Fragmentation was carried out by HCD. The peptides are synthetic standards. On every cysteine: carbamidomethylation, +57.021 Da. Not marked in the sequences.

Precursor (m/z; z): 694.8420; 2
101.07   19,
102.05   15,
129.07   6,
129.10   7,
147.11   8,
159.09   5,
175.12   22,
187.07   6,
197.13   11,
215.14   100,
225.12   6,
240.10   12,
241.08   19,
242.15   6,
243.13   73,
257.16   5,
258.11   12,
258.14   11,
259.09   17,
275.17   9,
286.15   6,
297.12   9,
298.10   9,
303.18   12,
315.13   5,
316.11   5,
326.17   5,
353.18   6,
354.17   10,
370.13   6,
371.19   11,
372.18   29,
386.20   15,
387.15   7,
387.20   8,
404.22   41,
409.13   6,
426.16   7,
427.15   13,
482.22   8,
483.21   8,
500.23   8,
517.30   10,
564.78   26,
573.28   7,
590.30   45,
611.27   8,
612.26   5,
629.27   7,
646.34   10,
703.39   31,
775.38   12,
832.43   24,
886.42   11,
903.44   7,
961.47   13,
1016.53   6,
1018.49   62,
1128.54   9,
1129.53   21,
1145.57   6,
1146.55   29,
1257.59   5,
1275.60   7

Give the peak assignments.
175.12: y1
303.18: y2
404.22: y3
590.30: y4
703.39: y5
832.43: y6
961.47: y7
1018.49: y8
1146.55: y9
1275.60: y10
243.13: b2
371.19: b3
286.15: y2-NH3
387.20: y3-NH3
573.28: y4-NH3
1128.54: y9-H2O
1129.53: y9-NH3
564.78: y9-H2O++
1257.59: y10-H2O
225.12: b2-H2O
353.18: b3-H2O
354.17: b3-NH3
215.14: a2
187.07: int GE
240.10: int EQ-H2O
241.08: int EE-H2O
258.11: int EQ
259.09: int EE
297.12: int EQG-H2O
298.10: int GEE-H2O
315.13: int EQG
316.11: int GEE
372.18: int EEL
101.07: imm(Q)
102.05: imm(E)
159.09: imm(W)

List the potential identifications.
LEQGEELWTQR
Conf.: near certain

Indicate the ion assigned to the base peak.
That peak, m/z 215.14, is a2: the first 2 residues (LE), charge 1+, minus CO.

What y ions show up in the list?
y1, y2, y3, y4, y5, y6, y7, y8, y9 and y10.